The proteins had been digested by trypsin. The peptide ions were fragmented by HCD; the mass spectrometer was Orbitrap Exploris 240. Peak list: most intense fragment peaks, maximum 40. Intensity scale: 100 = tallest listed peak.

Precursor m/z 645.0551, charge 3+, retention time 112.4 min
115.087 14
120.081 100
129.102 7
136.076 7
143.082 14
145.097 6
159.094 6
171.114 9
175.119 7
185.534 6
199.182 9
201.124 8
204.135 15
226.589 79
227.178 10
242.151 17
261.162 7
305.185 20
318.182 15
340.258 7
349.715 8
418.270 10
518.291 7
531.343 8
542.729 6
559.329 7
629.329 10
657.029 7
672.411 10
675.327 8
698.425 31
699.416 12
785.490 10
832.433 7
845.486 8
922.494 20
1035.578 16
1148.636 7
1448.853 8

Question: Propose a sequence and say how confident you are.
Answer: AAVIGFLLLLDFELLTGK (confident)

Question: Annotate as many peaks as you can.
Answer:
ion	m/z
a(2)+	115.09
imm(F)	120.08
y(1)-H2O+	129.10
b(2)+	143.08
int AV	171.11
int LL-CO	199.18
y(4)-NH3++	201.12
y(2)+	204.14
int LL	227.18
b(3)+	242.15
int FL	261.16
y(3)+	305.19
int IGF	318.18
int LLL	340.26
y(4)+	418.27
y(9)++	518.29
b(6)+	559.33
b(7)+	672.41
b(8)+	785.49
y(8)+	922.49
y(9)+	1035.58

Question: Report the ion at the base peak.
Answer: The annotation at m/z 120.081 is imm(F), which stands for the immonium ion of phenylalanine.

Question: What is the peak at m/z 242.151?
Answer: It is b(3)+ at m/z 242.151: the first 3 residues (AAV), charge 1+.

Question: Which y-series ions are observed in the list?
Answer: y2, y3, y4, y8 and y9.